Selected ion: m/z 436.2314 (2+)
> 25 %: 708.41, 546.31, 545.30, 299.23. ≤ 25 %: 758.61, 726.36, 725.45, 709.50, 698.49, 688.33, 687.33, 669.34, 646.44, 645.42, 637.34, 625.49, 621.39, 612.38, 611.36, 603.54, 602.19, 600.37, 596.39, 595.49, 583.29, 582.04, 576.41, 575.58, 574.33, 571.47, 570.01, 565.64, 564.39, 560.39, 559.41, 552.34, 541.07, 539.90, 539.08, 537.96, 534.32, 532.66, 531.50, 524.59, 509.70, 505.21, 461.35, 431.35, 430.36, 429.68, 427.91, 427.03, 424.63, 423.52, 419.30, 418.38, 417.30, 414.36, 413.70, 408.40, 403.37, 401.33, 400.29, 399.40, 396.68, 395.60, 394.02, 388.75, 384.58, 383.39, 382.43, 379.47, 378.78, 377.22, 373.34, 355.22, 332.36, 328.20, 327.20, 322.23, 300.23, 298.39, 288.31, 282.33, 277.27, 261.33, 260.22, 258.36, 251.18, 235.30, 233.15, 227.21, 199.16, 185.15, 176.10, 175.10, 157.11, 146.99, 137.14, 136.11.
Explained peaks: y(2) +IK 260.22; y(3) +L 373.34; y(4) +G 430.36; y(5) +D 545.30; y(6) +Y 708.41; b(2) +YY 327.20; b(5) +DGL 612.38; a(2) 299.23; p-H2O(2+) 427.03; y(4) M+1 431.35; y(5) M+1 546.31; y(6) M+1 709.50
Proposed peptide: YYDGLIK
Probability: 98%
Close rivals: n/a
PTMs: none; Chemical formula: C42H62N8O12; Monoisotopic mass: 870.4487 Da; Mass error: -0.5 ppm; Bonds covered: 5 of 6; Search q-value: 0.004; Measured neutral mass: 870.448 Da

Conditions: Species listed for the study: Bathymodiolus thermophilus and Bathymodiolus azoricus. The sample: material: gill tissue. Proteolysis was carried out with trypsin. Low-resolution MS/MS; allow 0.5 m/z on fragment masses.